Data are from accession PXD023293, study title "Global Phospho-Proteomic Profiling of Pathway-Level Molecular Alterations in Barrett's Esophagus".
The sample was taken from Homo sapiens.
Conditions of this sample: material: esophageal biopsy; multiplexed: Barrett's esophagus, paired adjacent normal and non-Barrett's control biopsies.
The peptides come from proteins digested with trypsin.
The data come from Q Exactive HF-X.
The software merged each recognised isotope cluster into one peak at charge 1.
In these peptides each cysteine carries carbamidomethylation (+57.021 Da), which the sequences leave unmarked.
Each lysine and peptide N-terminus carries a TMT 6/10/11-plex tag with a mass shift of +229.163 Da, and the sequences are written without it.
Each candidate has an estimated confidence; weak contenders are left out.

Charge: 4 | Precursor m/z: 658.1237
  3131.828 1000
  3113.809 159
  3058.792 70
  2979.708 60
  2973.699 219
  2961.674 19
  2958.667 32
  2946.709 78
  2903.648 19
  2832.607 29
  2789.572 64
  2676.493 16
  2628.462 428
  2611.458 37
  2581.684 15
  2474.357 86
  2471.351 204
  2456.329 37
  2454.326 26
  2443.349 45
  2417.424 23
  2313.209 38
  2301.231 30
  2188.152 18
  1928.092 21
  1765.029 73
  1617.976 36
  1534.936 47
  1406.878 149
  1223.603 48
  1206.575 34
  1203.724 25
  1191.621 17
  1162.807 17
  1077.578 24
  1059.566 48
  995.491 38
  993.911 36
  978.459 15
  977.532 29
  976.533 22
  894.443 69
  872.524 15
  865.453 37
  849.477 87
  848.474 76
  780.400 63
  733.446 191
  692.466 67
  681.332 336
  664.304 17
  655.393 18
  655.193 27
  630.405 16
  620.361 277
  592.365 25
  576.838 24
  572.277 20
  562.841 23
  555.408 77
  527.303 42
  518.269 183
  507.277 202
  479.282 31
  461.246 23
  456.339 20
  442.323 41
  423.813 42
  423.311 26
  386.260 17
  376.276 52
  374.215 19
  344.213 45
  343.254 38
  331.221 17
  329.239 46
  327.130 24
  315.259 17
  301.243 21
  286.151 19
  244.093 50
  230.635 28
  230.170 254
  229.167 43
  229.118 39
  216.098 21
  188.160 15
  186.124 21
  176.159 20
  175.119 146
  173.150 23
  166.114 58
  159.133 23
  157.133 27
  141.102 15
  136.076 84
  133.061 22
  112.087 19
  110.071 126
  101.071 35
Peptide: VILHLKEDQTEYLEERR 0.99
Molecular formula: C111[13C]8H195N29[15N]2O35
Monoisotopic mass: 2628.4641 Da
Precursor mass error: +0.6 ppm
Explained intensity: 23%
Bonds covered: 12 of 16
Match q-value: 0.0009
Observed mass: 2628.466 Da
Residues whose order the peaks leave open: L5-K6, E7-D8, T10-E11, L13-E14
Peak assignments: {"101.071": "Imm-Q", "110.071": "Imm-H", "112.087": "Imm-R-17", "136.076": "Imm-Y", "166.114": "y2(2+)", "175.119": "y1", "230.170": "whole tag", "230.635": "y3(2+)", "286.151": "y4-18(2+)", "301.243": "a1", "329.239": "b1", "331.221": "y2", "442.323": "b2", "555.408": "b3", "572.277": "y4-17", "692.466": "b4", "865.453": "y6", "1162.807": "b6", "1206.575": "y9-17", "1223.603": "y9", "1406.878": "b8", "1534.936": "b9", "1617.976": "b10-18", "1765.029": "b11", "1928.092": "b12", "2188.152": "y15", "2301.231": "y16"}